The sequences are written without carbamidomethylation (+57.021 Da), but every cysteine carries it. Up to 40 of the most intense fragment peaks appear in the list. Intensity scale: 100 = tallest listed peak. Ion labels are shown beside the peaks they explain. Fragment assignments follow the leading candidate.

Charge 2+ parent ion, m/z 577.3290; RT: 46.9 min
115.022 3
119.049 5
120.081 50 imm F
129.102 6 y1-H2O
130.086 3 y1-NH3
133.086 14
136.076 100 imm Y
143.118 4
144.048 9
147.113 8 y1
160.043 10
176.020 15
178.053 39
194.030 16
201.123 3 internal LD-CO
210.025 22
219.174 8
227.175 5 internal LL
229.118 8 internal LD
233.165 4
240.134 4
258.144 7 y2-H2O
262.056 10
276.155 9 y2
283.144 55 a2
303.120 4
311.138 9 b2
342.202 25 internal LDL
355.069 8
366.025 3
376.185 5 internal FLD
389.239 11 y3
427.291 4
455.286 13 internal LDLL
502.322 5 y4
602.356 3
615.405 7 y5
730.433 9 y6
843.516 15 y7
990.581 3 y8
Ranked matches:
- YFLDLLIEK: confident, 99%
Elemental formula: C57H88N10O15 | Theoretical neutral mass: 1152.6431 Da | Mass error: +0.3 ppm | Neutral mass: 1152.643 Da

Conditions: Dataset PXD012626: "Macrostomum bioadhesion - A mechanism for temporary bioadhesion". The sample analysed here came from Macrostomum lignano. Sample details: strain: DV1; material: adhesive footprints. Proteins were digested with trypsin. Spectra from Q Exactive, fragmentation method HCD.